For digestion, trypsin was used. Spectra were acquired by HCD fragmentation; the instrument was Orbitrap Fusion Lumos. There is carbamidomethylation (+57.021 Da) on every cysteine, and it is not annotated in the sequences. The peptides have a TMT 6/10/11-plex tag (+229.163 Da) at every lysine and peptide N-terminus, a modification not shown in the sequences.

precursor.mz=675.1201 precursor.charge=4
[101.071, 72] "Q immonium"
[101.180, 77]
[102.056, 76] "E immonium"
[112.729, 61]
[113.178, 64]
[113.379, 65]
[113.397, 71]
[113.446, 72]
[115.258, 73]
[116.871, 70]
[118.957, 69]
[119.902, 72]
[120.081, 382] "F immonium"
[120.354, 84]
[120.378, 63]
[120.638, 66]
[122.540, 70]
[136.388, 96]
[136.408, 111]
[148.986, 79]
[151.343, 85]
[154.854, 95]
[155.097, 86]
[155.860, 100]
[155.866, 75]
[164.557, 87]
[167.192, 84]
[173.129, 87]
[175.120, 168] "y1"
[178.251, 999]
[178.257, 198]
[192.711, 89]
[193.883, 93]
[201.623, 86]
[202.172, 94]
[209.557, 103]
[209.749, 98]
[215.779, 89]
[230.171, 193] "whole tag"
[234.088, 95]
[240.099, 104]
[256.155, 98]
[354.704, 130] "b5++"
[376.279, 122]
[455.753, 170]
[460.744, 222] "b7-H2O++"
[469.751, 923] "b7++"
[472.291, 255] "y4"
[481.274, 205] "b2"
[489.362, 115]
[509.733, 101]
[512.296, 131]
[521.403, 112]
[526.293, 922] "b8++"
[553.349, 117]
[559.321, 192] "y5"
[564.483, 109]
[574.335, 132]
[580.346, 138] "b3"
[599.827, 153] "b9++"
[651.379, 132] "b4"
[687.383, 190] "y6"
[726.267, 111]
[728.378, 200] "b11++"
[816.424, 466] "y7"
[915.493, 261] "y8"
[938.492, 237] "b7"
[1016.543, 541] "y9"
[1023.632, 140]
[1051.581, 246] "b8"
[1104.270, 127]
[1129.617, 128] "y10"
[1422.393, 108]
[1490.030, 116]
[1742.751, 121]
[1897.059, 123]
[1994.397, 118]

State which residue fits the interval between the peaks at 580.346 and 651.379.
The gap equals 71.033 and corresponds to alanine (A), which has a residue mass of 71.037.

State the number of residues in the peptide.
Peptide length = 22 residues.

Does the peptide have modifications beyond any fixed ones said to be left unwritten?
No, none.

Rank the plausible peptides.
NHVAGTELFEQIITVEQSPVTR
Chance of being right: 0.99

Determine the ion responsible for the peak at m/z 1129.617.
The signal at m/z 1129.617 is annotated y10: the last 10 residues (ITVEQSPVTR), charge 1+.

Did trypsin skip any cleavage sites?
None present.

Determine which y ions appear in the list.
y1, y4, y5, y6, y7, y8, y9 and y10.